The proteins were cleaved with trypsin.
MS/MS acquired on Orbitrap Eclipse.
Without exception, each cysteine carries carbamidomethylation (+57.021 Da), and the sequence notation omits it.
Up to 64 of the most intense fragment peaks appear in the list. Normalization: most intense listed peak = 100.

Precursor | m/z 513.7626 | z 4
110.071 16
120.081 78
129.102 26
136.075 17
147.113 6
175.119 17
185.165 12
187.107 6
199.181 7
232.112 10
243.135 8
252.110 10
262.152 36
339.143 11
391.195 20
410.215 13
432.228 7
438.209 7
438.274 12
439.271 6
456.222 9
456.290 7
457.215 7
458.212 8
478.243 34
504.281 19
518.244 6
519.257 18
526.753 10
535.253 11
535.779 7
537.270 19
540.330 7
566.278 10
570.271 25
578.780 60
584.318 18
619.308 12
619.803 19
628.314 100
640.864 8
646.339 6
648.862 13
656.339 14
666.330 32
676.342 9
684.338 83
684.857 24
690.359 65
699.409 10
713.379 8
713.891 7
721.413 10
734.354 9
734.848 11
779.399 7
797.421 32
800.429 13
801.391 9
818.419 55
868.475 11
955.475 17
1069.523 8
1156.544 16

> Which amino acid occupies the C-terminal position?
The residue is arginine (R).

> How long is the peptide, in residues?
Length: 17 residues.

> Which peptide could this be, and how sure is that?
* KGTYSFIVSNHQWLESR: confident, 99%

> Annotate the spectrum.
110.07  imm H
120.08  imm F
136.08  imm Y
175.12  y1
187.11  internal VS
243.14  internal LE
252.11  internal NH
262.15  y2
339.14  internal SNH
391.20  y3
432.23  b4-H2O
438.21  internal VSNH
478.24  y7++
504.28  y4
519.26  b5-H2O
526.75  y8-NH3++
537.27  b5
570.27  y9-NH3++
578.78  y9++
619.31  y10-H2O++
619.80  y10-NH3++
628.31  y10++
656.34  a6
666.33  b6-H2O
676.34  y11-NH3++
684.34  b6
684.86  y11++
690.36  y5
797.42  b7
801.39  y6-NH3
818.42  y6
955.48  y7
1069.52  y8
1156.54  y9